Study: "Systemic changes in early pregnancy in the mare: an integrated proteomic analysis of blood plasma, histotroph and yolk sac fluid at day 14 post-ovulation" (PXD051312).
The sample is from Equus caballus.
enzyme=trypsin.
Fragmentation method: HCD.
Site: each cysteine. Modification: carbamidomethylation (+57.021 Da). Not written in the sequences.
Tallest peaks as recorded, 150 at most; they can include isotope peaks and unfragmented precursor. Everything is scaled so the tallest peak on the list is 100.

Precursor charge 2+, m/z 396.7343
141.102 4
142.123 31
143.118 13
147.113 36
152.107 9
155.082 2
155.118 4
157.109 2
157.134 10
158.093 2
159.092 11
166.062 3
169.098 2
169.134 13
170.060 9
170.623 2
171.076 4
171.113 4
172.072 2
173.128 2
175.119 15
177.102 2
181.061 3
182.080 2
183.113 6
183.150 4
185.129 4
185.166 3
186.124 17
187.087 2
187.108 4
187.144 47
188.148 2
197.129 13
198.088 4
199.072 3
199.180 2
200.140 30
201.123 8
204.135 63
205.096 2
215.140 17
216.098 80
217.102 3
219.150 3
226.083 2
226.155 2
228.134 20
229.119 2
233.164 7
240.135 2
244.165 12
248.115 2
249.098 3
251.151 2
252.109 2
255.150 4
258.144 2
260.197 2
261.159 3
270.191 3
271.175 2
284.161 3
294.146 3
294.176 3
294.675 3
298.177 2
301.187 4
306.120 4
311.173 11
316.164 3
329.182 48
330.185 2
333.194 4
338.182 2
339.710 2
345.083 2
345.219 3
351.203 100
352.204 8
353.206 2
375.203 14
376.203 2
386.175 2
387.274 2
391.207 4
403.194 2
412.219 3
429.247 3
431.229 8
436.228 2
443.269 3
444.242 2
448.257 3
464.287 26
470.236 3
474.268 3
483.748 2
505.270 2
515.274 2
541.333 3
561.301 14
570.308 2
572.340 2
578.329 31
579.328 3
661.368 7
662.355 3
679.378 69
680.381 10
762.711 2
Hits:
* ITNLFGK [near certain, 99%]
PTMs: none; Molecular formula: C37H61N9O10; Error: -0.1 ppm; Stretches of unproven order: none
What each peak is: y1 at 147.11; y2 at 204.14; y3 at 351.20; y4 at 464.29; y5 at 578.33; y6 at 679.38; b2 at 215.14; b3 at 329.18; y2-H2O at 186.12; y2-NH3 at 187.11; y3-H2O at 333.19; y5-NH3 at 561.30; y6-H2O at 661.37; y6-NH3 at 662.36; b2-H2O at 197.13; b3-H2O at 311.17; a2 at 187.14; a3 at 301.19; internal-FG-CO at 177.10; internal-TN-H2O at 198.09; internal-NL-CO at 200.14; internal-FG at 205.10; internal-TN at 216.10; internal-NL at 228.13; internal-LF-CO at 233.16; internal-LF at 261.16; internal-NLF at 375.20; a2 M+1 at 188.15; internal-TN M+1 at 217.10; b3 M+1 at 330.19; y3 M+1 at 352.20; y3 M+2 at 353.21; internal-NLF M+1 at 376.20; y5 M+1 at 579.33; y6 M+1 at 680.38